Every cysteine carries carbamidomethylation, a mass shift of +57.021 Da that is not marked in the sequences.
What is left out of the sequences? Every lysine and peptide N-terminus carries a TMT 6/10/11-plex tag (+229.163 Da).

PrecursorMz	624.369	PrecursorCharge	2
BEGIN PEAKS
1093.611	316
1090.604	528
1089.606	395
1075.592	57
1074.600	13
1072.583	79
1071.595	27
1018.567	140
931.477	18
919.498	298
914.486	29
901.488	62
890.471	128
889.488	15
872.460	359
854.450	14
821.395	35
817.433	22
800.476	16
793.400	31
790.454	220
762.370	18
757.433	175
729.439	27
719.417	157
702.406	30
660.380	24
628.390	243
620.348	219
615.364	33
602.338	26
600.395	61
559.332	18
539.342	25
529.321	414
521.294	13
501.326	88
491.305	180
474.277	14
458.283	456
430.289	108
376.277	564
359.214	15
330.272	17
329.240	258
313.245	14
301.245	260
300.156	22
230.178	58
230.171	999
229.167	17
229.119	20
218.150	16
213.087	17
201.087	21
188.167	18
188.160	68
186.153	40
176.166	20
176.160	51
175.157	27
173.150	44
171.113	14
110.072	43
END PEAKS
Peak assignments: whole tag at 230.171, y1 at 376.277, b2 at 458.283, b3 at 529.321, b6 at 872.460, y6 at 919.498, a1 at 301.245, b1 at 329.240, b4 at 628.390, y5 at 790.454, y3 at 620.348, y2 at 491.305, b5 at 757.433, y4 at 719.417, a2 at 430.289, a3 at 501.326, y6-18 at 901.488, a4 at 600.395, p-18(2+) at 615.364, a5 at 729.439, y3-18 at 602.338, int EAV at 300.156, int EA at 201.087, int VE at 229.119, b6-18 at 854.450, int AV at 171.113, y2-17 at 474.277
Best candidate: VEAVEDK, 99%
Chemical formula: C49[13C]8H96N10[15N]2O18
Monoisotopic mass: 1246.7175 Da
Protein's organism: Desulfitobacterium hafniense
Residues the ladder does not order: none

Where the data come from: Species: Desulfitobacterium hafniense DCB-2. Recorded for this sample: strain: DCB-2; material: cells; extract: OFF-Gel peptide fraction; fraction: 01. Peptides were produced with trypsin as the protease. The fragmentation method was HCD, and the measurements were made on Orbitrap Fusion Lumos.